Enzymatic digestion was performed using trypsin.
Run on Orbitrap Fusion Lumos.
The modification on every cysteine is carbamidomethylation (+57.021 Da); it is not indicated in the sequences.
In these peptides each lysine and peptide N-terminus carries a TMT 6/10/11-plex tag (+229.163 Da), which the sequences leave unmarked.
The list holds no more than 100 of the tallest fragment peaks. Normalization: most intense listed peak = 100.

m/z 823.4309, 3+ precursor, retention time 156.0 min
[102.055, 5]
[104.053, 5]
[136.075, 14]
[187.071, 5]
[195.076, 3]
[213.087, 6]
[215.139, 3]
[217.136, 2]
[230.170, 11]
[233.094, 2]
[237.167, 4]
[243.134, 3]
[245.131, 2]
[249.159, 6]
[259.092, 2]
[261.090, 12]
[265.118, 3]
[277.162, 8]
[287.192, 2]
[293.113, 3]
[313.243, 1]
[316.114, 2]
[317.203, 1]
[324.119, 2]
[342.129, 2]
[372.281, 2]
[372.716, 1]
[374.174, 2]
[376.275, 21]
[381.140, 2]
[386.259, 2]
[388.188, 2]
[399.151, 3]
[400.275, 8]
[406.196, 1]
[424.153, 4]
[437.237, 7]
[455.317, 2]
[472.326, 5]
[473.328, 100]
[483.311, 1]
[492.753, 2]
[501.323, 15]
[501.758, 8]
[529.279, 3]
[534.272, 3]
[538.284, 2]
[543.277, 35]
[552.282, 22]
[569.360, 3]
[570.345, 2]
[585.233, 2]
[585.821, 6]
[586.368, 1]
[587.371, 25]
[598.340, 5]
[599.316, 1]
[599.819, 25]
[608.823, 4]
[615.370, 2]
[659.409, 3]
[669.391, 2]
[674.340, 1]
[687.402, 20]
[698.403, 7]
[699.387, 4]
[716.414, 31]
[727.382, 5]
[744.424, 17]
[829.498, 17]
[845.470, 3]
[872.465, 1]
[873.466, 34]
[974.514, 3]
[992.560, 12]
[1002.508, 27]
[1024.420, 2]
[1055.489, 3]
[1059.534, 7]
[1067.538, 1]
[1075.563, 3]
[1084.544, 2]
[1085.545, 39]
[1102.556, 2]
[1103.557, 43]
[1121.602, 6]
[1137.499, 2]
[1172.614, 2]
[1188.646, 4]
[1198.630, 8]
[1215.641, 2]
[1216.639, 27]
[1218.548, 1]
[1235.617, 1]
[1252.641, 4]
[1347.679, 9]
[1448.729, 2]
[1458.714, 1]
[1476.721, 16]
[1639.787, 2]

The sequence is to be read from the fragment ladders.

Neutral precursor mass: 2467.271 Da, from m/z 823.4309 at charge 3+.

y series | from C-terminus | start H2O + H+ (19.018):
y1 376.275: +357.257 = K(+229.16)
y2 473.328: +97.053 = P
y3 587.371: +114.043 = N
y4 716.414: +129.043 = E
y5 829.498: +113.084 = L/I
y6 992.560: +163.062 = Y
y7 1121.602: +129.042 = E
y8 1252.641: +131.039 = M
Mass difference, last y ion to MH+: 1215.64 = residues left unassigned

b series, read from the N-terminus, starting from a proton (1.007):
b1 287.192: +286.185 = G with the terminal +229.16
b2 400.275: +113.083 = L/I
b3 501.323: +101.048 = T
b4 687.402: +186.079 = W
b5 744.424: +57.022 = G
b6 873.466: +129.042 = E
b7 1002.508: +129.042 = E
b8 1103.557: +101.049 = T
b9 1216.639: +113.082 = L/I
b10 1347.679: +131.040 = M
b11 1476.721: +129.042 = E
b12 1639.787: +163.066 = Y

The matched sequence, GITWGEETLMEYLENPK, has a theoretical mass of 2467.271 Da. Caveat: nothing in these steps tells L from I.

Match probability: 0.99
Peak annotations:
E immonium: 102.06
M immonium: 104.05
Y immonium: 136.08
int. GE: 187.07
int. IT: 215.14
int. LM-CO: 217.14
cleaved tag: 230.17
int. ME-CO: 233.09
y2²⁺: 237.17
int. LE: 243.13
int. LM: 245.13
int. EE: 259.09
int. ME: 261.09
int. EY-CO: 265.12
b1: 287.19
int. EY: 293.11
int. GEE: 316.11
a2: 372.28
int. LME: 374.17
y1: 376.28
int. EYL-H2O: 388.19
b2: 400.28
int. EYL: 406.20
int. MEY: 424.15
y2-H2O: 455.32
y2: 473.33
b3-H2O: 483.31
b3: 501.32
y3-H2O: 569.36
y3-NH3: 570.35
y3: 587.37
a4: 659.41
b4-H2O: 669.39
b4: 687.40
y4-H2O: 698.40
y4-NH3: 699.39
y4: 716.41
b5: 744.42
y5: 829.50
a6: 845.47
b6: 873.47
a7: 974.51
y6: 992.56
b7: 1002.51
a8: 1075.56
b8-H2O: 1085.55
b8: 1103.56
y7: 1121.60
a9: 1188.65
b9-H2O: 1198.63
b9: 1216.64
y8-NH3: 1235.62
y8: 1252.64
b10: 1347.68
a11: 1448.73
b11-H2O: 1458.71
b11: 1476.72
b12: 1639.79